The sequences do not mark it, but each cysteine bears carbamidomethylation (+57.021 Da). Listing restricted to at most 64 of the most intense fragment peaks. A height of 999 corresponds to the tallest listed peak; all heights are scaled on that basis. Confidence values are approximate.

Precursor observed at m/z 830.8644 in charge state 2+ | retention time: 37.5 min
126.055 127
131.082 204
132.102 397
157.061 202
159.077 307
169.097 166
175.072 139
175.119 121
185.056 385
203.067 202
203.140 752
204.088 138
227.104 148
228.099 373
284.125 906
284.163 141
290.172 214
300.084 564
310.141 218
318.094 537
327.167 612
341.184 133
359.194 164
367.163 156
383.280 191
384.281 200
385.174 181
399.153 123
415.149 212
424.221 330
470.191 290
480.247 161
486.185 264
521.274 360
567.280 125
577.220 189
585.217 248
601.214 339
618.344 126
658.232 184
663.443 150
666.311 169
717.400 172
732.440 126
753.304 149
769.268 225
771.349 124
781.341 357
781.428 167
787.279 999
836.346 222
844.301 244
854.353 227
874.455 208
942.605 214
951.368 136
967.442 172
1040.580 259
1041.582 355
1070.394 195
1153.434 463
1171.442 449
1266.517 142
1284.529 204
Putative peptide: DSDPADGEGPETLSSAL
How sure: secure, 99%
Other contenders: none
Explained intensity: 58%
Cleavages seen: 14 of 16
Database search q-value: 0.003
From protein: Histone-lysine N-methyltransferase SETD5 (SETD5, Q9C0A6)
Measured neutral mass: 1659.714 Da
Cleavage: one end was not made by the enzyme
Order not shown by the fragments: D1-S2, P10-E11
Fragment matches:
y(1) +L	132.102
y(2) +A	203.140
y(3) +S	290.172
y(9)	874.455
b(2) +DS	203.067
b(3) +D	318.094
b(4) +P	415.149
b(5) +A	486.185
b(6) +D	601.214
b(7) +G	658.232
b(8) +E	787.279
b(9) +G	844.301
b(11) +PE	1070.394
b(12) +T	1171.442
b(13) +L	1284.529
y(4)-18	359.194
b(2)-18	185.056
b(3)-18	300.084
b(8)-18	769.268
b(12)-18	1153.434
b(13)-18	1266.517
a(2)	175.072
internal-SA-28	131.082
internal-SA	159.077
internal-PA	169.097
internal-PE	227.104
internal-DPA	284.125
internal-GPET	385.174
internal-DPAD	399.153
internal-PADGE	470.191

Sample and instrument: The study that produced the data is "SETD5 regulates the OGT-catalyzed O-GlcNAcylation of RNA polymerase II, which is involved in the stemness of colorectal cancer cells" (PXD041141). Biological source: Homo sapiens. Sample conditions: strain: HEK293T; material: cells, anti-FLAG immunoprecipitate (SETD5 gel band); genotype: Flag-SETD5 and OGT overexpression; treatment: Thiamet-G (OGA inhibitor); extract: anti-FLAG immunoprecipitation, in-gel tryptic digest. Protease for the digest: trypsin. Spectra from Orbitrap Fusion Lumos, fragmentation method HCD.